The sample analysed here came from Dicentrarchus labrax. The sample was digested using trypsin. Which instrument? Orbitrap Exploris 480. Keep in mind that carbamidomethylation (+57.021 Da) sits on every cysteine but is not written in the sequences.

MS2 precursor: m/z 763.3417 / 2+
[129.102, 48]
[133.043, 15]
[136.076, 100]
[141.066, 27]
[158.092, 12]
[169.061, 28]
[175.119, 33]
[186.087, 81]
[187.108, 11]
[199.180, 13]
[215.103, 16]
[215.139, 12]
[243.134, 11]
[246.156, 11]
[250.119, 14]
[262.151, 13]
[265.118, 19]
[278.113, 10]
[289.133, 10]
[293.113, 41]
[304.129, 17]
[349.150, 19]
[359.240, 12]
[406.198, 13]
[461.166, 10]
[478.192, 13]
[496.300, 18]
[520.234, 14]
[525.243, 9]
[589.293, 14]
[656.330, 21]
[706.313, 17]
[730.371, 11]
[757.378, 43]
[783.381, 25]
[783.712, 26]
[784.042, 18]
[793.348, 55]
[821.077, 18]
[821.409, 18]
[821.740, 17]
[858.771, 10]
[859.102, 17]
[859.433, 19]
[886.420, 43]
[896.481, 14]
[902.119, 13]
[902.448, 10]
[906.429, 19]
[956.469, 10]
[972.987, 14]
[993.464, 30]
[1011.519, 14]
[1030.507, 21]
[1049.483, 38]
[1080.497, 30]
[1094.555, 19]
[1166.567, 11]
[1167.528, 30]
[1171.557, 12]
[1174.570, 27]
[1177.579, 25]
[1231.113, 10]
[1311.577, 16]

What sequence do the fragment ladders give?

Precursor m/z = 763.3417, charge = 2+, neutral mass = 1524.669 Da.

We read the y series from the C-terminus, starting from water plus a proton (19.018):
y1 175.119: +156.101 = R
y2 262.151: +87.032 = S
y4 520.234: +258.083 = maybe E + E
y5 706.313: +186.079 = W
y6 793.348: +87.035 = S
y7 906.429: +113.081 = L/I
y8 993.464: +87.035 = S
y9 1080.497: +87.033 = S
y10 1167.528: +87.031 = S
y12 1311.577: +144.049 = possibly G + S
Last y ion to MH+: 214.10 = possibly D + V

Combined: [214.10][144.049]SSSLSW[258.083]SR. These steps give only the mass of each gap. L is written for L/I.

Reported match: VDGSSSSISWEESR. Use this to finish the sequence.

214.10 = VD (calculated 214.095)
144.049 = GS (calculated 144.053)
258.083 = EE (calculated 258.085)
Its calculated mass is 1524.669 Da, and the precursor gives 1524.669.

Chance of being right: 0.99
Annotated peaks:
y6: 793.348
y1: 175.119
y9: 1080.497
y8: 993.464
y10: 1167.528
y7: 906.429
y5: 706.313
y12: 1311.577
b2: 215.103
y4: 520.234
y2: 262.151
y1-NH3: 158.092
a2: 187.108